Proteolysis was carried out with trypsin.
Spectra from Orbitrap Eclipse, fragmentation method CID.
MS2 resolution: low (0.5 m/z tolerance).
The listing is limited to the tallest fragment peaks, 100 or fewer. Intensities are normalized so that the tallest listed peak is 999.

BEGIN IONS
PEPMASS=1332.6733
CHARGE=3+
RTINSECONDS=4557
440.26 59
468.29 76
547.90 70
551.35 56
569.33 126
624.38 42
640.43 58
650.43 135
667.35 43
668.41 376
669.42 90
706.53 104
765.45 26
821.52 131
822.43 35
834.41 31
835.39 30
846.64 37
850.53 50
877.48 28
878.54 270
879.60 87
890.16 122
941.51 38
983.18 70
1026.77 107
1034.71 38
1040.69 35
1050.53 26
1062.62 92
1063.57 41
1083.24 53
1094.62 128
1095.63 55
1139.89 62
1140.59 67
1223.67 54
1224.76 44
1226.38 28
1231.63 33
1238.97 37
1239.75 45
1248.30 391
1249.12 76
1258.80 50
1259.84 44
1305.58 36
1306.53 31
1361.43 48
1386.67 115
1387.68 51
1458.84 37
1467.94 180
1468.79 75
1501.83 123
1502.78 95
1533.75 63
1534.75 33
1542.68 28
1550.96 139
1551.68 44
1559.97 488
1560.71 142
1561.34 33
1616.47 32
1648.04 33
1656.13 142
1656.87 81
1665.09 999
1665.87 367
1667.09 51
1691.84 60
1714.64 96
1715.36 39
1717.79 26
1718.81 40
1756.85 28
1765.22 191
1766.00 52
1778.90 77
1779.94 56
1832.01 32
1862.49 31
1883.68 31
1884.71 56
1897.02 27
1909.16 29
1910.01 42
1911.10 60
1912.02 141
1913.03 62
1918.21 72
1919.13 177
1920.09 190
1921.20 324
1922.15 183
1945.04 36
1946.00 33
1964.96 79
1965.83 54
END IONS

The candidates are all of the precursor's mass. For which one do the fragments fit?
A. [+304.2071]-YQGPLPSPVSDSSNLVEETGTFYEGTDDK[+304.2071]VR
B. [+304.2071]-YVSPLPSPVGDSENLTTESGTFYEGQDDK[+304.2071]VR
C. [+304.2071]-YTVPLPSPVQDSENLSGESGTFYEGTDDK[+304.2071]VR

Answer: C
Number of matched b and y ions: 14 for A, 8 for B and 36 for C.

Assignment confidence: 0.99
Labelled peaks:
440.26	a1
468.29	b1
547.90	y7^2+
551.35	b2-18
569.33	b2
640.43	a3
650.43	b3-18
668.41	b3
669.42	b3 13C
706.53	y3
765.45	b4
821.52	y4
822.43	y4 13C
878.54	b5
879.60	b5 13C
890.16	y13^2+
983.18	y15^2+
1026.77	y16^2+
1062.62	b7
1063.57	b7 13C
1083.24	y17^2+
1094.62	y7
1095.63	y7 13C
1223.67	y8
1224.76	y8 13C
1248.30	y20^2+
1258.80	b9
1259.84	b9 13C
1386.67	y9
1387.68	y9 13C
1467.94	y24^2+
1501.83	b11
1502.78	b11 13C
1533.75	y10
1534.75	y10 13C
1550.96	y26-18^2+
1559.97	y26^2+
1616.47	y27^2+
1665.09	y28^2+
1691.84	y12
1714.64	y29^2+
1765.22	y30^2+
1778.90	y13
1779.94	y13 13C
1832.01	b14
1945.04	b15
1946.00	b15 13C
1964.96	y15
1965.83	y15 13C